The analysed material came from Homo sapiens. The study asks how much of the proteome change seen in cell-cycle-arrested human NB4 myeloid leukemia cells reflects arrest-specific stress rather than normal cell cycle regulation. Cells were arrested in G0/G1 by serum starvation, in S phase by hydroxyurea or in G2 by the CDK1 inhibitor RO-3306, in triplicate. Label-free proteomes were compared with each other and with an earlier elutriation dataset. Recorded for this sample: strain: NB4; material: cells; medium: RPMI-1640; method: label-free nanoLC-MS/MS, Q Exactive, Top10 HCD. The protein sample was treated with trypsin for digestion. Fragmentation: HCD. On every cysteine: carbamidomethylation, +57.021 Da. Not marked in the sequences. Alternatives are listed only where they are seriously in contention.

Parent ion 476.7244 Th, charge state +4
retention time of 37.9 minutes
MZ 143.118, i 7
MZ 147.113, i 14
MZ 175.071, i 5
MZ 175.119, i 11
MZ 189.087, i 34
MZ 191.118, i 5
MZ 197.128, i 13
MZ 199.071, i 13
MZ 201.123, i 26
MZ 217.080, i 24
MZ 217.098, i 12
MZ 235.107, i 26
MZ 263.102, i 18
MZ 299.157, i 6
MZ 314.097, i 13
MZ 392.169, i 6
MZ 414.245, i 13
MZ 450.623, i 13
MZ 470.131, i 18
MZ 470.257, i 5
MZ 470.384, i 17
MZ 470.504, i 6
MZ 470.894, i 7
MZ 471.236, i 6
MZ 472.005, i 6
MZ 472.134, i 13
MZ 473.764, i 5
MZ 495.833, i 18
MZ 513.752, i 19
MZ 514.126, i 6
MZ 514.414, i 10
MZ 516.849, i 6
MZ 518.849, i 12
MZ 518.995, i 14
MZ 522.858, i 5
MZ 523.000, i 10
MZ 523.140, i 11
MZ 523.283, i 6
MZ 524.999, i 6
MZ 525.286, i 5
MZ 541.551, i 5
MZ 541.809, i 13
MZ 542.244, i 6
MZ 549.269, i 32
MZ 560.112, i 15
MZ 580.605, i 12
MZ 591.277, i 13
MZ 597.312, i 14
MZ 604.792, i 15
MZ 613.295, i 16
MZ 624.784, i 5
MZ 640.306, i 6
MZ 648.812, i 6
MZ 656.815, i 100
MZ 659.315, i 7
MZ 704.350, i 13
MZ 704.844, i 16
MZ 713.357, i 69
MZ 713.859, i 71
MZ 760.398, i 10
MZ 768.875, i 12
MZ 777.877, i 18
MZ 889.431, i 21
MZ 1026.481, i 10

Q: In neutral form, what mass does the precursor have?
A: Multiplying (m/z − 1.00728) by 4 gives a neutral mass of 1902.868 Da.

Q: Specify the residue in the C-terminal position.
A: Lysine, K.

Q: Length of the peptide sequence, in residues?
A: Peptide length = 16 residues.

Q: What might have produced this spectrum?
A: FDSELSQAHEEAQREK [near certain, 99%]

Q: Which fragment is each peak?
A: 147.113 is y1, 189.087 is internal-SE-CO, 199.071 is internal-SE-H2O, 201.123 is internal-LS, 217.080 is internal-SE, 235.107 is a2, 263.102 is b2, 414.245 is y3-H2O, 513.752 is y8++, 549.269 is y9++, 613.295 is y10++, 656.815 is y11++, 704.350 is y12-H2O++, 704.844 is y12-NH3++, 713.357 is y12++, 713.859 is y12++ M+1, 760.398 is y6, 768.875 is y13-H2O++, 777.877 is y13++, 889.431 is y7

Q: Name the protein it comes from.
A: Unconventional myosin-XVIIIa (MYO18A, Q92614), residues 1463 to 1478.